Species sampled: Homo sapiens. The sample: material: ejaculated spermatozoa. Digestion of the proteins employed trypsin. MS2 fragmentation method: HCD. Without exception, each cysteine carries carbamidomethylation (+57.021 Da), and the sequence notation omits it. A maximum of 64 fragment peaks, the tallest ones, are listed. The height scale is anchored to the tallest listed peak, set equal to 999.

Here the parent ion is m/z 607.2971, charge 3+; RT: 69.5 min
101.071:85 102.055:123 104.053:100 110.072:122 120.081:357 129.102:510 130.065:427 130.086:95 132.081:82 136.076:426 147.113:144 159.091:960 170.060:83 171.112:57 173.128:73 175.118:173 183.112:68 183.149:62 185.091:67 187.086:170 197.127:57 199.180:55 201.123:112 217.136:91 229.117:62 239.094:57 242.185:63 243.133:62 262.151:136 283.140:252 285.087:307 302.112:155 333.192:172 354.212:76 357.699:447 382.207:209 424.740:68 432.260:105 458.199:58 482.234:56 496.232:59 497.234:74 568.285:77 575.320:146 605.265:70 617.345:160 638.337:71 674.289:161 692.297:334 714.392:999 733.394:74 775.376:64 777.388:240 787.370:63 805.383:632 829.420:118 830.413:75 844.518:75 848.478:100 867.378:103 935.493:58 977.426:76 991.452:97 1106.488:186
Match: N[+0.9840]GREFSLWDPGQVWK
Assignment confidence: 99%
Runners-up: nothing close
Elemental formula: C84H118N22O24; Precursor error: +0.3 ppm; Intensity explained: 64%; Source protein: RIB43A-like with coiled-coils protein 1 (RIBC1, Q8N443); Protein's organism: Homo sapiens; Neutral mass: 1818.869 Da; Residues the ladder does not order: N1-E4, G11-Q12
Identified fragments: 147.113 y1 +K, 333.192 y2 +W, 432.260 y3 +V, 617.345 y5 +GQ, 714.392 y6 +P, 357.699 y6++, 829.420 y7 +D, 458.199 b4, 605.265 b5 +F, 692.297 b6 +S, 805.383 b7 +L, 496.232 b8++ +W, 1106.488 b9 +D, 129.102 y1-H2O, 130.086 y1-NH3, 674.289 b6-H2O, 787.370 b7-H2O, 777.388 a7, 173.128 internal SL-CO, 183.112 internal SL-H2O, 201.123 internal SL, 283.140 internal PGQ, 302.112 internal WD, 382.207 internal PGQV, 568.285 internal PGQVW, 101.071 Q immonium, 102.055 E immonium, 120.081 F immonium, 159.091 W immonium